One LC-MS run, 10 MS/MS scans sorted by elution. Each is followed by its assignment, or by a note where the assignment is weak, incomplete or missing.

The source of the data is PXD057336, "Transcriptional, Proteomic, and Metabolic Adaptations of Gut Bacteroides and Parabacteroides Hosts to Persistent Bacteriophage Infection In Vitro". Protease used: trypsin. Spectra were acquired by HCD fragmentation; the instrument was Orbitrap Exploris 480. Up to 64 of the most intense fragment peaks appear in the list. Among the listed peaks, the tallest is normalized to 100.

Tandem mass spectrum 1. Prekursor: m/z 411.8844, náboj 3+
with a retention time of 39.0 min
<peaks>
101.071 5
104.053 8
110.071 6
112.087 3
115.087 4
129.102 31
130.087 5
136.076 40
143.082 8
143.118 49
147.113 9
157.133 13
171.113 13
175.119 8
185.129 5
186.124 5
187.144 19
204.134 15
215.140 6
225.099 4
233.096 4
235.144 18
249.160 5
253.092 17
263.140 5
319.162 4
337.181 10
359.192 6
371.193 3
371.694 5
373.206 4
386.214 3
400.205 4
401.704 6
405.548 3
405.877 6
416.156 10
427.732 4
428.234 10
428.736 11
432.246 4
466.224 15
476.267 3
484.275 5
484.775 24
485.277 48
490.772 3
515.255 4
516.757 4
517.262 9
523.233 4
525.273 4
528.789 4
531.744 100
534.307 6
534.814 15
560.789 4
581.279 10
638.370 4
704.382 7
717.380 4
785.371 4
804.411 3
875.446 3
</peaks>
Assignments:
immonium Y 136.08
y1-H2O 129.10
b2 253.09
y2 204.13
b3 416.16
y1 147.11
immonium H 110.07
precursor-NH3+++ 405.88
y1-NH3 130.09
y2-H2O 186.12
y4 432.25
y3 319.16
a2 225.10
y10+++ 373.21
b9++ 515.26
y9++ 490.77
precursor-H2O+++ 405.55
Top candidate: DHYLSGKLDGK picked at isotope +1
Reliability: high
PTMs: none; Matched intensity: 25%

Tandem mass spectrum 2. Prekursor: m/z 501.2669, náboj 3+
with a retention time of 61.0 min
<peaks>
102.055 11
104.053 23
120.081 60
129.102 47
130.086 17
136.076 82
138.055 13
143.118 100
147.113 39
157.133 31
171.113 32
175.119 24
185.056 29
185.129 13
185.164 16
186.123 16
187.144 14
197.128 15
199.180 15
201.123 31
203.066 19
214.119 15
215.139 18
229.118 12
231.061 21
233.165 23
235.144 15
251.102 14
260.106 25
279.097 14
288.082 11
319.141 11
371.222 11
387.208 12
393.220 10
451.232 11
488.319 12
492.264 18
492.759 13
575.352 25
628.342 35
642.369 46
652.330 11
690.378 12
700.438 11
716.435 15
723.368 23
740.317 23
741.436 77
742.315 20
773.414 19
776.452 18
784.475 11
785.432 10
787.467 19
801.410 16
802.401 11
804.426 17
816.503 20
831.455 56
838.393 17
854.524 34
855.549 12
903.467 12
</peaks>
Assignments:
y7 741.44
immonium F 120.08
y1-H2O 129.10
y6 642.37
y1 147.11
y8 854.52
b2 231.06
a2 203.07
y1-NH3 130.09
y2-H2O 186.12
y7++ 371.22
int(GFN) 319.14
b3 288.08
Top candidate: DN(+0.98)GFNVIVGQRPGK
Reliability: moderate

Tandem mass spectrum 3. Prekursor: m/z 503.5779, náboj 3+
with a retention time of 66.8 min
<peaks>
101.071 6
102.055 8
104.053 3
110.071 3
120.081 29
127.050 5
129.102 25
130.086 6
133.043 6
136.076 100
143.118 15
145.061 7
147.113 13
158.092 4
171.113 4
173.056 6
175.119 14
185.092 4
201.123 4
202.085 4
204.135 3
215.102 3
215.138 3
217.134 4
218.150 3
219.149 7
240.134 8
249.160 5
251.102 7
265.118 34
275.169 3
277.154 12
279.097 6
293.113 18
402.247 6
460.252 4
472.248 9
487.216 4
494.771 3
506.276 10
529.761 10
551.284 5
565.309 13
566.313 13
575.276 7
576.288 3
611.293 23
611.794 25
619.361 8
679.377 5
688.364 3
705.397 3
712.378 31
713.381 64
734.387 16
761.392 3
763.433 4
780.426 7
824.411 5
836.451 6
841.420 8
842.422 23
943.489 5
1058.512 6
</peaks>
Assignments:
immonium Y 136.08
immonium F 120.08
y10++ iso1 611.79
y1-H2O 129.10
y10++ 611.29
y1 147.11
y9++ 529.76
y8++ 472.25
immonium E 102.06
y7 780.43
a2 145.06
y1-NH3 130.09
b2 173.06
y9 1058.51
y6 679.38
y8 943.49
y5 551.28
y2-NH3 201.12
y2 218.15
y3 275.17
Top candidate: DGIYDYTKFEGAK picked at isotope +2
Reliability: very high
PTMs: none; Matched intensity: 42%

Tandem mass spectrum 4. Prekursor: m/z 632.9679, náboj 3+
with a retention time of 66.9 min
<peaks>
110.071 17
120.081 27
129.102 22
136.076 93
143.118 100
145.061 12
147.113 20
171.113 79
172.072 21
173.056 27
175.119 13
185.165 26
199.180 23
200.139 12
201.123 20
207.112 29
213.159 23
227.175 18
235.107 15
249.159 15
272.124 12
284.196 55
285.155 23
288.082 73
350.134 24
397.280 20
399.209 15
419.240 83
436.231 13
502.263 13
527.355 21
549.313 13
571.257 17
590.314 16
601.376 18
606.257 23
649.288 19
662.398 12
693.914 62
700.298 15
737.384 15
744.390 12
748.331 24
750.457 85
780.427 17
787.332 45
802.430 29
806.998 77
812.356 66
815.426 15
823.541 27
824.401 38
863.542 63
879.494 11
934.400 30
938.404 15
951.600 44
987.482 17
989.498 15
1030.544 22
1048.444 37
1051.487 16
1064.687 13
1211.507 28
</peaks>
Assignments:
a2 143.12
immonium Y 136.08
b2 171.11
b7 812.36
immonium F 120.08
y1-H2O 129.10
y1 147.11
b6 649.29
b10-H2O++ 571.26
y8 987.48
immonium H 110.07
y5 590.31
y6 737.38
Top candidate: GIHPEDYPYSFSNEIK picked at isotope +1
Reliability: very high
PTMs: none; Matched intensity: 26%

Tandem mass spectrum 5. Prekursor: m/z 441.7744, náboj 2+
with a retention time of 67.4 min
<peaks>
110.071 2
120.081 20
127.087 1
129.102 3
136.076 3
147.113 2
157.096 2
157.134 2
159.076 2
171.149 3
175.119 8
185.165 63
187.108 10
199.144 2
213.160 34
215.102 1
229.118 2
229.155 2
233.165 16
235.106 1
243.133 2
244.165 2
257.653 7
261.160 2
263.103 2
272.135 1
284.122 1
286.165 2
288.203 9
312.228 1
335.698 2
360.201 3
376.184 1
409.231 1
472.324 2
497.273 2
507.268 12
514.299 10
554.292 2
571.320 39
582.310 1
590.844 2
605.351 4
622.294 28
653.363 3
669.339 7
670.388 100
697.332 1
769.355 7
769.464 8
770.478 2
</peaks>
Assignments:
y6 670.39
a2 185.17
y5 571.32
b2 213.16
y4 514.30
y2 288.20
y1 175.12
y4++ 257.65
int(VV-CO) 171.15
int(VG-CO) 129.10
y6-NH3 653.36
y6++ 335.70
int(EL) 243.13
int(VV) 199.14
y5-NH3 554.29
y4-NH3 497.27
int(VG) 157.10
y5++ 286.17
b3 312.23
int(GPE) 284.12
Top candidate: IVVGPELR
Reliability: very high
PTMs: none; Matched intensity: 66%; Termini: one end was not made by the enzyme

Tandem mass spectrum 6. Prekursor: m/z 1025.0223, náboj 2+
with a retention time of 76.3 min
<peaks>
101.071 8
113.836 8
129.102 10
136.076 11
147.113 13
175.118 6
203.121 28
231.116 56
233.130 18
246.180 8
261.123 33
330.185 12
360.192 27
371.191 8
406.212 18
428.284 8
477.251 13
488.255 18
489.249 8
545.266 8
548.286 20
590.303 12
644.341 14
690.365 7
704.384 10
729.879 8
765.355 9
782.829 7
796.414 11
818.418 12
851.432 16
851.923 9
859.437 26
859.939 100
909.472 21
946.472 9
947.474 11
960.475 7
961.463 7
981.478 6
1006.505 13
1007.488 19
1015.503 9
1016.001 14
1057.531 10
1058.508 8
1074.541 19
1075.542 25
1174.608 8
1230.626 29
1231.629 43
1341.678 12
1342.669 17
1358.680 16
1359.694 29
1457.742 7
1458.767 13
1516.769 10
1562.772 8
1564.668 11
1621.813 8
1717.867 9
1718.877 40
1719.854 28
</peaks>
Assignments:
y16++ iso1 859.94
b2 231.12
y12 iso1 1231.63
y16 iso1 1718.88
y13 iso1 1359.69
y12 1230.63
a2 203.12
int(VPY) 360.19
y16++ 859.44
y10 iso1 1075.54
y5 548.29
y10 1074.54
y3 406.21
y13 1358.68
int(PYVQGV) 644.34
y4 477.25
y1 147.11
b3 330.19
b5 590.30
y8 818.42
y9 iso1 947.47
immonium Y 136.08
y1-H2O 129.10
y9 946.47
y16 1717.87
immonium Q 101.07
y2 246.18
y14 1457.74
Top candidate: MVVPYVQGVQQNGVAAC(+57.02)VK picked at isotope +2
Reliability: high
PTMs: carbamidomethylation on C17; Matched intensity: 60%

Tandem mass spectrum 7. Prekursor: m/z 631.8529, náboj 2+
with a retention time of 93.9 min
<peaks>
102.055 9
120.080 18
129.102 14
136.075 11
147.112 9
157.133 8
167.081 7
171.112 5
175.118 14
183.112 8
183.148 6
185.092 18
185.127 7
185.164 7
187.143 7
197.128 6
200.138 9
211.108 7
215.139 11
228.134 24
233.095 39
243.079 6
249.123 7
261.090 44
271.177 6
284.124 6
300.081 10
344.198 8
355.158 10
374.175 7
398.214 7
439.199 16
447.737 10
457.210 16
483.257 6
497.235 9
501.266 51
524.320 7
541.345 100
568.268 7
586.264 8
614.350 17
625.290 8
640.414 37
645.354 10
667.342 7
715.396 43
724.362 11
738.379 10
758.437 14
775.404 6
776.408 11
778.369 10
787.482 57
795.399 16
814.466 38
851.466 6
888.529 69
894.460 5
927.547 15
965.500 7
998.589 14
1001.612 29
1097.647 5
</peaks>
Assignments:
y5 541.35
y8 888.53
y7 787.48
b2 261.09
a2 233.10
y6 640.41
y9 1001.61
immonium F 120.08
b4-H2O 457.21
y1 175.12
int(LT) 215.14
a1 102.06
int(FVP) 344.20
int(TF) 249.12
b3 374.18
int(LT-CO) 187.14
y5-NH3 524.32
b2-H2O 243.08
int(VP) 197.13
y5++ 271.18
int(GI) 171.11
Top candidate: EMLTFVPGIVR picked at isotope +1
Reliability: very high
PTMs: none; Matched intensity: 49%

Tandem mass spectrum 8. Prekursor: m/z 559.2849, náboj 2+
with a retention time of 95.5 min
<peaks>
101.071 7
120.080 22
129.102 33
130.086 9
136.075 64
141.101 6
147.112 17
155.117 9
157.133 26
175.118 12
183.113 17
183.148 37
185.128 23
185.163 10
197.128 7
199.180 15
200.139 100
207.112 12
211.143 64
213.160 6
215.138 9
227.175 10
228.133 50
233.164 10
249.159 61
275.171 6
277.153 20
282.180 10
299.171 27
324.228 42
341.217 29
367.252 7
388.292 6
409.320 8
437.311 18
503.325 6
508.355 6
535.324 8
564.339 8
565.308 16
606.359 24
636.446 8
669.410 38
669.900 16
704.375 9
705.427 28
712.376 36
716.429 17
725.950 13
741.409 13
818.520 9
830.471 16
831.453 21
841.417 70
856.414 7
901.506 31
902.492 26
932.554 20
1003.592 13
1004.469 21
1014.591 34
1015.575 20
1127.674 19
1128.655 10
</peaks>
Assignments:
y6 841.42
immonium Y 136.08
a2 249.16
y5 712.38
immonium F 120.08
b2 277.15
y4 565.31
y1 175.12
immonium Q 101.07
Top candidate: LYEFYQVR
Reliability: high
Alternative assignments: IYEFYLNR [very low]
PTMs: none; Matched intensity: 23%

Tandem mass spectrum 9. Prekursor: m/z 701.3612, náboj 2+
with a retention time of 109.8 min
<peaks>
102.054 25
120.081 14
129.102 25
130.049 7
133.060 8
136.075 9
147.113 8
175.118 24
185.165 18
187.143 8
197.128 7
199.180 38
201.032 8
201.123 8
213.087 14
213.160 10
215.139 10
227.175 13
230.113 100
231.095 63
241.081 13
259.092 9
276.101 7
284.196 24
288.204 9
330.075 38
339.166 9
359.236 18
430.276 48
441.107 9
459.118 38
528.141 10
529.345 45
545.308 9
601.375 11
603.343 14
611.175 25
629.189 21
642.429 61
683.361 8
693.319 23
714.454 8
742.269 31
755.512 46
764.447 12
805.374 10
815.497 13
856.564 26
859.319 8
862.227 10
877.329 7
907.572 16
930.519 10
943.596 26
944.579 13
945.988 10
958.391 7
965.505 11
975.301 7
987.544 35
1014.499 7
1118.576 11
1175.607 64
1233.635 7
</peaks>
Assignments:
y6 642.43
y4 430.28
y7 755.51
y5 529.35
b4 459.12
b3 330.08
b7-H2O 742.27
y9 943.60
y8 856.56
immonium E 102.05
y1 175.12
int(LVA) 284.20
b6-H2O 629.19
y3 359.24
b5-H2O 528.14
y2 288.20
b4-H2O 441.11
b2 201.03
Top candidate: C(+39.99)GEESTLLVAALR
Reliability: low

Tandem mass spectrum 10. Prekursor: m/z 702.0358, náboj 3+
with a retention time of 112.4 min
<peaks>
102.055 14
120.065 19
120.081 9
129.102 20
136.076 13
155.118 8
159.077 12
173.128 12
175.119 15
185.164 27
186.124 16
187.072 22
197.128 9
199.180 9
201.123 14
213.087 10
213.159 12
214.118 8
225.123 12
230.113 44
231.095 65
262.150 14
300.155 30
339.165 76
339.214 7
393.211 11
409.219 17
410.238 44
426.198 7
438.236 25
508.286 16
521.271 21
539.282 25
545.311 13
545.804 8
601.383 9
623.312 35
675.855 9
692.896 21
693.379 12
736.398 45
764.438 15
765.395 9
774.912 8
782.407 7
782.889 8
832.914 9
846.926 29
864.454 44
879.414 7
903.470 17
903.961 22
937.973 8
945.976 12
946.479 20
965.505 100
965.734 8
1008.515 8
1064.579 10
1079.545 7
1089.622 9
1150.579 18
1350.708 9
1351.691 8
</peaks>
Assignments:
b17++ 965.51
a2 185.16
b5-NH3 539.28
y16++ 946.48
y1 175.12
y6 764.44
immonium E 102.06
immonium Y 136.08
y9++ 545.31
b2 213.16
y9 1089.62
y5 601.38
y13++ 774.91
y16-NH3++ 937.97
b7-NH3 782.41
Top candidate: VIN(+0.98)LDKDSEPDIYNAIKR
Reliability: low